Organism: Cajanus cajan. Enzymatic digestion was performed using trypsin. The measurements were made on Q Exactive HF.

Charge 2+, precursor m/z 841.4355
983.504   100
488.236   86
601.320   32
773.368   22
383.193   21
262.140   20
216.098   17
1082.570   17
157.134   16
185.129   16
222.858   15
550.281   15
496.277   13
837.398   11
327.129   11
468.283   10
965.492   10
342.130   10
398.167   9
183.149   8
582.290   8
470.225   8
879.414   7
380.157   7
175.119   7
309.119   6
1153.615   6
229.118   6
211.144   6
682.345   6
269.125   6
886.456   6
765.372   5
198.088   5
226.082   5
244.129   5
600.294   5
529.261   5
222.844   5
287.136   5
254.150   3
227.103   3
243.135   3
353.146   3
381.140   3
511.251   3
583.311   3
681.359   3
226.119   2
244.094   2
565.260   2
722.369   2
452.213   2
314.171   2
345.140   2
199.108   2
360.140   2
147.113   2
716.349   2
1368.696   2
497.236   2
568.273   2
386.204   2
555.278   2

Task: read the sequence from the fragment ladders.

From precursor m/z 841.4355 and charge 2+, the neutral mass comes to 1680.856 Da.

y series, C-terminal end first, starting from the mass of water plus a proton (19.018):
y1 147.113: +128.095 = K
y2 262.140: +115.027 = D
y4 488.236: +226.096 = a gap consistent with E + P
y5 601.320: +113.084 = L/I
y6 716.349: +115.029 = D
y7 773.368: +57.019 = G
y8 886.456: +113.088 = L/I
y9 983.504: +97.048 = P
y10 1082.570: +99.066 = V
y11 1153.615: +71.045 = A
y13 1368.696: +215.081 = a gap consistent with N + T, or Q + S
MH+ minus the last y ion: 313.17 = a gap that this step does not resolve

b series, N-terminal end first, starting from the mass of a proton (1.007):
b2 185.129: +184.122 = a gap consistent with A + L/I
b3 314.171: +129.042 = E
b5 529.261: +215.090 = a gap consistent with N + T, or Q + S
b6 600.294: +71.033 = A

So far the sequence reads <184.122>E<215.090>AVPLGDL<226.096>DK, with masses in place of the unread parts. L is written for L/I.

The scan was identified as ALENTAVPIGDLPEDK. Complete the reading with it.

184.122 = AL (calculated 184.121)
215.090 = NT (calculated 215.091)
226.096 = PE (calculated 226.095)
Calculated mass 1680.857 Da; observed 1680.856 Da.

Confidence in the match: near certain
Peaks accounted for:
147.113,y1
157.134,a2
183.149,internal-PI-CO
185.129,b2
198.088,internal-NT-H2O
199.108,internal-PE-CO
211.144,internal-PI
216.098,internal-NT
226.082,internal-EN-H2O
227.103,internal-PE
229.118,internal-DL
243.135,internal-LE
244.094,internal-EN
244.129,y2-H2O
262.140,y2
269.125,internal-NTA-H2O
287.136,internal-NTA
314.171,b3
327.129,internal-ENT-H2O
342.130,internal-PED
345.140,internal-ENT
383.193,internal-PIGD
386.204,internal-NTAV
470.225,y4-H2O
488.236,y4
496.277,internal-PIGDL
511.251,b5-H2O
529.261,b5
582.290,b6-H2O
583.311,y5-H2O
600.294,b6
601.320,y5
681.359,b7-H2O
682.345,b7-NH3
716.349,y6
773.368,y7
886.456,y8
965.492,y9-H2O
983.504,y9
1082.570,y10
1153.615,y11
1368.696,y13